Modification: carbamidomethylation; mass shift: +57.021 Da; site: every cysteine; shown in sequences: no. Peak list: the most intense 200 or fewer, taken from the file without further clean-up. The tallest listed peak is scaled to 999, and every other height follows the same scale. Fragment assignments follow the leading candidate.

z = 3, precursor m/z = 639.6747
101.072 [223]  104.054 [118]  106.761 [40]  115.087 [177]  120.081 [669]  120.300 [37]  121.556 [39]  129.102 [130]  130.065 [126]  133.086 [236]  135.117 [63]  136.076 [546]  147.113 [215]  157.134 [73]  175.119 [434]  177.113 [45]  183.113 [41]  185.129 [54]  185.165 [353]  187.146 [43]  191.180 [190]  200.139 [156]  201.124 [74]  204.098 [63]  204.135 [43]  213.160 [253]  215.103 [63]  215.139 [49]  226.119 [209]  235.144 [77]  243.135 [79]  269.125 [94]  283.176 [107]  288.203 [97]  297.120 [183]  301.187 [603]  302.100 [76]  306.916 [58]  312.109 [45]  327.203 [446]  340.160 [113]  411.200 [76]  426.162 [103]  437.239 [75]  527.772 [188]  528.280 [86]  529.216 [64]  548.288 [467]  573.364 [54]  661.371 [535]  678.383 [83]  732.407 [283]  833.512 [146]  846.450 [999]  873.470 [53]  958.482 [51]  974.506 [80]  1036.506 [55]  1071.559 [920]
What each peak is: y1 (175.12), y2 (288.20), y4 (548.29), y5 (661.37), y6 (732.41), y8 (974.51), b2 (213.16), b3 (327.20), b8 (846.45), b10 (1071.56), y9-NH3++ (527.77), a2 (185.17), AL-CO internal (157.13), AL internal (185.13), LE-CO internal (215.14), PQ internal (226.12), LE internal (243.14), PQN internal (340.16), APQN internal (411.20), imm. Q (101.07), imm. M (104.05), imm. F (120.08)
Best match: LVNLFGMAPQNALEMLR [near certain]
Formula: C85H141N23O23S2
Theoretical neutral mass: 1916.0012 Da
Intensity explained: 61%
Cleavages seen: 10 of 16
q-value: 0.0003
Source protein: MEX67-like NTF2-like domain-containing protein (Tb11.22.0004, Q386S2)
Position in protein: 477-493
Protein's organism: Trypanosoma brucei
Measured neutral mass: 1916.002 Da
Order not shown by the fragments: L1-V2, L4-A8, E14-M15

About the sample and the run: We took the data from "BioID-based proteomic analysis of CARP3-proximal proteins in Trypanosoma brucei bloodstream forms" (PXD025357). Biological source: Trypanosoma brucei. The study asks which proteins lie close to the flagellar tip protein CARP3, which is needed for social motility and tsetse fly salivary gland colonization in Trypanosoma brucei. Recorded for this sample: material: cells; time: bloodstream form. Digestion of the proteins employed trypsin. MS/MS acquired on Q Exactive. Note that fragments of known charge are reported as if singly charged.